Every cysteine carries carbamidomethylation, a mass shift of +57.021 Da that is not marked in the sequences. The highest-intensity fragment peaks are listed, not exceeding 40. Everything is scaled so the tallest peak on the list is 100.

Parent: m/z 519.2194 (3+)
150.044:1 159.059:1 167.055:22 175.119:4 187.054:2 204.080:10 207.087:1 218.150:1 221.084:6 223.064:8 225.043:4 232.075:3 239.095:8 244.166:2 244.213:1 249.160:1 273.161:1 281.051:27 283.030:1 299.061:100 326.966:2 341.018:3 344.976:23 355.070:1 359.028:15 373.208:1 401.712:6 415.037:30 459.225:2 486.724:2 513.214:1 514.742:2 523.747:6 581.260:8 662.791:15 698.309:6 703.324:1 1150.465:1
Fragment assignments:
175.119,y1
204.080,a2
232.075,b2
273.161,y4²⁺
401.712,y6²⁺
459.225,y7²⁺
513.214,parent-H2O³⁺
514.742,y8-H2O²⁺
523.747,y8²⁺
581.260,y9²⁺
662.791,y10²⁺
698.309,y11²⁺
Likeliest peptide: CAYDEDQEVRDR - confident
PTMs: only the fixed ones
Error: -0.3 ppm
Matched intensity: 19%
Cleavages seen: 8 of 11
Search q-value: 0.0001
Organism: Entamoeba histolytica
Measured neutral mass: 1554.636 Da
Residues whose order the peaks leave open: Q7-E8, V9-D11

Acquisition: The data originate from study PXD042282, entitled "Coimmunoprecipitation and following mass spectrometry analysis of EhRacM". The specimen is from Entamoeba histolytica HM-1:IMSS. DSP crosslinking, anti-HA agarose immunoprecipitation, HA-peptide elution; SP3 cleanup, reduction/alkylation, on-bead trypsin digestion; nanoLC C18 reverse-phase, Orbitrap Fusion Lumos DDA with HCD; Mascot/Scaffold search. Recorded for this sample: strain: HM-1:IMSS; material: trophozoites; genotype: HA-EhRacM overexpression; treatment: DSP crosslinking; medium: BIS medium; extract: anti-HA co-immunoprecipitation eluate. Proteins were subjected to digestion with trypsin. Instrument of acquisition: Orbitrap Fusion Lumos.